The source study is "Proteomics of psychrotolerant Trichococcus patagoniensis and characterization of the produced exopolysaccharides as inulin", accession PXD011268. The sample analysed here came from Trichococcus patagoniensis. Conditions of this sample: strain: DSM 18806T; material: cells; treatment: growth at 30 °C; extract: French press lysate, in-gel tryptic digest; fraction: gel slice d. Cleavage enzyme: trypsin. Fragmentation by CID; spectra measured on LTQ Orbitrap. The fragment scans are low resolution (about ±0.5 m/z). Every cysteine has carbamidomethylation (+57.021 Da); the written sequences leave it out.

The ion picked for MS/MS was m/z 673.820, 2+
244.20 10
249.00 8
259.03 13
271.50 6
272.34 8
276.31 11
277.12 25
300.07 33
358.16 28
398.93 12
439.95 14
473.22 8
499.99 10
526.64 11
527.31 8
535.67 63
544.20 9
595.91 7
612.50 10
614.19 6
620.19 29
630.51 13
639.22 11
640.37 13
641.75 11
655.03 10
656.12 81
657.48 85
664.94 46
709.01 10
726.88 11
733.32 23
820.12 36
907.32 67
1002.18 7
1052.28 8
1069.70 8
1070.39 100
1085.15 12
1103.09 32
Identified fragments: 244.20 y2, 473.22 y4, 620.19 y5, 733.32 y6, 820.12 y7, 907.32 y8, 1070.39 y9, 535.67 y9(2+), 277.12 b2, 439.95 b3, 614.19 b5, 1002.18 b8, 358.16 y6-18(2+), 259.03 b2-18, 595.91 b5-18, 249.00 a2, 664.94 precursor-18(2+)
Peptide candidates:
* FEYSSIM(ox)QTPK 0.99
Monoisotopic mass: 1345.6224 Da
Taxon: Trichococcus patagoniensis
Neutral mass: 1345.625 Da